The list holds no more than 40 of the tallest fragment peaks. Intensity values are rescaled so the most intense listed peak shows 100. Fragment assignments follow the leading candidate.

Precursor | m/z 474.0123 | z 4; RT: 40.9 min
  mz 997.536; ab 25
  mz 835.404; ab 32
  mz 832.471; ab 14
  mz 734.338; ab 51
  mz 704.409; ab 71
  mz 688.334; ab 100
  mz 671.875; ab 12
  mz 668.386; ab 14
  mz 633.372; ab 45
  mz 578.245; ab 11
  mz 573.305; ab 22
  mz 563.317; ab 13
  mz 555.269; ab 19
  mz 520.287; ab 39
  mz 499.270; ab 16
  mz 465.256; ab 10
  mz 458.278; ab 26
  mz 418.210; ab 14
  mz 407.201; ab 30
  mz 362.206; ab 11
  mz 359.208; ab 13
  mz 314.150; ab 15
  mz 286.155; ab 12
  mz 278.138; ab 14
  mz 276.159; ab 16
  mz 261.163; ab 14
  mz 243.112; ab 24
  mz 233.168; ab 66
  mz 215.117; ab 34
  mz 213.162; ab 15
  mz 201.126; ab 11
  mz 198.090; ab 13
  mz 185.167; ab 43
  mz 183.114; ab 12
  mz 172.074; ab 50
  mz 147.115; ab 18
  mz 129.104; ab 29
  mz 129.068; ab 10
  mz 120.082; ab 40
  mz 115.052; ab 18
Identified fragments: y3 418.210, y4 555.269, y4++ 278.138, y8 997.536, y8++ 499.270, y9++ 563.317, y11++ 668.386, a2 201.126, Imm-F 120.082
Best candidate: LDTNNPIKPVFVHENR (90%)
Molecular formula: C84H133N25O25 | Monoisotopic mass: 1891.9904 Da | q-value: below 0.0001 | Measured neutral mass: 1892.020 Da | Order not fixed by the main ion series: L1-N5, P6-I7, P9-V12, E14-R16
Likely co-fragmented peptide: LFDDVSPR/2 at m/z 474.75, with b2 261.163, y3 359.208, y4 458.278, y5 573.305, y6 688.334, y7 835.404

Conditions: Recorded for this sample: material: bacterial cells; medium: meat simulation medium; time: exponential growth phase. The digestion used trypsin. How were the spectra acquired? On Q Exactive HF-X, using HCD.